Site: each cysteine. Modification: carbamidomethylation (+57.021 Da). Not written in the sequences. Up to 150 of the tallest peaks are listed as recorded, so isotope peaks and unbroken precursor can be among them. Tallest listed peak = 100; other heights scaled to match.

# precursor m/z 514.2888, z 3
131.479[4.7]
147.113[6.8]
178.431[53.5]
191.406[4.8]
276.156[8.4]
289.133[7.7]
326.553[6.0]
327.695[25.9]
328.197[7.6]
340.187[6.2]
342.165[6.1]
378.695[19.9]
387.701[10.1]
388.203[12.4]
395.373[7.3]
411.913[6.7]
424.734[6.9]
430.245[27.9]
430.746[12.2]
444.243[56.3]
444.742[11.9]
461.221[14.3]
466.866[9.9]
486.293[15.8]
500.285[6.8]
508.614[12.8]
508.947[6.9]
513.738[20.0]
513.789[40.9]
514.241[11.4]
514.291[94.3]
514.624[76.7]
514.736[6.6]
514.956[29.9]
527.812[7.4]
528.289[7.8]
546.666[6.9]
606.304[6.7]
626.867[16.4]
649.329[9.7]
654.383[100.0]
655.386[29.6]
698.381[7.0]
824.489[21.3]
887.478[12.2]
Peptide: CKVSNKGLPAPIEK [confident, 99%]
Modified residues: only the fixed ones
Chemical formula: C67H117N19O20S
Theoretical neutral mass: 1539.8443 Da
Intensity explained: 68%
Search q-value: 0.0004
Protein match: Immunoglobulin heavy constant gamma 2 (IGHG2, P01859)
Position in protein: 200-213
Organism: Homo sapiens
Residues whose order the peaks leave open: C1-K2, S4-K6, P9-A10, P11-I12
Fragment assignments: 147.113 -> y1; 276.156 -> y2; 289.133 -> b2; 327.695 -> y6^2; 328.197 -> y6^2+i; 340.187 -> internal PIE; 378.695 -> b7-H2O^2; 387.701 -> b7^2; 388.203 -> b3; 444.243 -> b8^2; 444.742 -> b8^2+i; 486.293 -> y4; 508.614 -> p-NH3^3; 508.947 -> p-NH3^3+i; 514.291 -> p^3; 514.624 -> p^3+i; 514.956 -> p^3+2i; 528.289 -> b10^2; 626.867 -> y12^2; 654.383 -> y6; 655.386 -> y6+i; 824.489 -> y8; 887.478 -> b8

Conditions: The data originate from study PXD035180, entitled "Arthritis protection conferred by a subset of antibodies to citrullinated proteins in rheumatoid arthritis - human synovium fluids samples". The sample derives from Homo sapiens. Synovial fluid from rheumatoid arthritis patients was subjected to immunoprecipitation with monoclonal anti-citrullinated protein antibodies (E4, L2, and the non-citrulline-binding mutant E4m) to identify captured proteins. Conditions of this sample: material: synovial fluid, immunoprecipitated; clinical group: rheumatoid arthritis. Proteolytic enzyme: trypsin. The fragmentation method was HCD, and the measurements were made on Orbitrap Fusion Lumos.